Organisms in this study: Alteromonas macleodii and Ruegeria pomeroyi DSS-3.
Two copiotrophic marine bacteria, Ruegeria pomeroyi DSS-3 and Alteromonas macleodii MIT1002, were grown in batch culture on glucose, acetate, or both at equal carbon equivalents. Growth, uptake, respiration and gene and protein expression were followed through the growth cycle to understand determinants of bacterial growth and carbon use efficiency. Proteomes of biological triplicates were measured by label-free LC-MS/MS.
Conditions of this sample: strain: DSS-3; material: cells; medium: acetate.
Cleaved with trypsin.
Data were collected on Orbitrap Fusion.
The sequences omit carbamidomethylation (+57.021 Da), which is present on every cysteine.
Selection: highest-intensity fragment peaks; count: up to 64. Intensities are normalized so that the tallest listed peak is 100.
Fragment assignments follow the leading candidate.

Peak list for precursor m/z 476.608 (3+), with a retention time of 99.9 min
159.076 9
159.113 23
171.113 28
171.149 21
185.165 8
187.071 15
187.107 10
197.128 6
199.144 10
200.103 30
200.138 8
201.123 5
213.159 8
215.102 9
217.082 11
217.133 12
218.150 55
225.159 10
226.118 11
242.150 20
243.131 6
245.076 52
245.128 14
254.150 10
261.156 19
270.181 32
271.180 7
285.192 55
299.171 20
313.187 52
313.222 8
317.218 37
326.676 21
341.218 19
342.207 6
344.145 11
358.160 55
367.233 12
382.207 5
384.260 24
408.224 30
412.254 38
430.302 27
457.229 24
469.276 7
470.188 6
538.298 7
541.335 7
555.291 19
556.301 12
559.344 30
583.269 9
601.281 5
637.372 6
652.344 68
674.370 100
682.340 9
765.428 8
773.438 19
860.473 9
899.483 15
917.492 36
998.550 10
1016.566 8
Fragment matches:
218.150 y2 +AK
317.218 y3 +V
159.113 y3++
430.302 y4 +L
559.344 y5 +E
674.370 y6 +D
773.438 y7 +V
860.473 y8 +S
917.492 y9 +G
1016.566 y10 +V
200.103 b3 +AAG
313.187 b4 +I
412.254 b5 +V
200.138 y2-H2O
201.123 y2-NH3
541.335 y5-H2O
899.483 y9-H2O
998.550 y10-H2O
637.372 b8-H2O
285.192 a4
384.260 a5
242.150 internal AGI
270.181 internal GIV
341.218 internal AGIV
344.145 internal VDE
358.160 internal DEL
457.229 internal VDEL
Match: AAGIVVGSVDELVAK (prob. 99%)
Modified residues: none; Calculated mass: 1426.8031 Da; Bonds covered: 11 of 14; Source protein: Electron transfer flavoprotein subunit beta (etfB, Q5LVI1); Location: 231-245; Taxon: Ruegeria pomeroyi; Precursor neutral mass: 1426.802 Da
Probable co-eluting peptide: ADLPFFGGK (2+), giving b2 187.071, y3 261.156, y4 408.224, y5 555.291, y6 652.344, y7 765.428